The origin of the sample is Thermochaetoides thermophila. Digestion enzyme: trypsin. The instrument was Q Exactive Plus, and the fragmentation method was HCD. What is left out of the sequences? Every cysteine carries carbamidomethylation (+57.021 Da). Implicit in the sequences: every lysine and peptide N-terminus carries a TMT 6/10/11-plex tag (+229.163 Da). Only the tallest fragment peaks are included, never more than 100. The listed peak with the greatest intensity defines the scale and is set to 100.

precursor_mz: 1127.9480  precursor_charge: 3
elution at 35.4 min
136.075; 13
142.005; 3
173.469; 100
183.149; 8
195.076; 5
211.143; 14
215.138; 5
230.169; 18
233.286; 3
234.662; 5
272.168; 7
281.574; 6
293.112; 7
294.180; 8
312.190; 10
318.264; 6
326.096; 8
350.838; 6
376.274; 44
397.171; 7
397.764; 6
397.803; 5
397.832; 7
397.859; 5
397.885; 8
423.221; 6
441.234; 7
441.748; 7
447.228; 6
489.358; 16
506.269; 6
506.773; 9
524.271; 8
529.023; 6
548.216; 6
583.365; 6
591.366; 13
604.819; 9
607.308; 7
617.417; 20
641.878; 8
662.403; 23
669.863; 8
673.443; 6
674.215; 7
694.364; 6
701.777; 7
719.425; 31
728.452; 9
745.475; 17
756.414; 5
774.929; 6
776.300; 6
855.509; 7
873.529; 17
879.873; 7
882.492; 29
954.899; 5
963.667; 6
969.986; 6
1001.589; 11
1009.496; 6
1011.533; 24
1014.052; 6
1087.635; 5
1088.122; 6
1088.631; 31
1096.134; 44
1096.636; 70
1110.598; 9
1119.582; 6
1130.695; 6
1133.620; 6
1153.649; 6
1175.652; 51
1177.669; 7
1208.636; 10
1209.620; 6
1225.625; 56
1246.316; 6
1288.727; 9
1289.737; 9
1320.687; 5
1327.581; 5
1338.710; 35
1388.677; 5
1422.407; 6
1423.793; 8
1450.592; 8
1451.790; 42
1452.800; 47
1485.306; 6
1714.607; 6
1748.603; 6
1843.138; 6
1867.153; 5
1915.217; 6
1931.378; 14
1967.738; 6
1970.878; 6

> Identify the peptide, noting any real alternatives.
#1 FTLAGYEVDLLPLTETTLSSQQQQLK (good, 90%)

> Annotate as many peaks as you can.
1225.625 (b9), 1175.652 (y8), 1452.800 (y24^2), 376.274 (y1), 1451.790 (b11), 1338.710 (b10), 719.425 (b5), 1088.631 (y7), 882.492 (b6), 1011.533 (b7), 662.403 (b4), 617.417 (y3), 230.169 (intact tag), 745.475 (y4), 873.529 (y5), 489.358 (y2), 211.143 (int LP), 136.075 (immonium Y), 591.366 (b3), 1001.589 (y6), 312.190 (int PLT), 1289.737 (y9 13C), 1110.598 (b8), 728.452 (y4-NH3), 1288.727 (y9), 1423.793 (a11), 183.149 (int LP-CO), 294.180 (int PLT-H2O), 293.112 (int YE), 441.234 (int PLTE), 1014.052 (y16-NH3^2), 215.138 (int TL), 1320.687 (b10-H2O)

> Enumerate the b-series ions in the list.
b3, b4, b5, b6, b7, b8, b9, b10 and b11.

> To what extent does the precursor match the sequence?
From the calculated m/z, 1127.9568, an error of -7.8 ppm follows.

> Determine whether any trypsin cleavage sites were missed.
No.

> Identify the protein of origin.
Complex subunit mu-like protein (CTHT_0045100, G0S9A2, Chaetomium thermophilum), residues 276 to 301.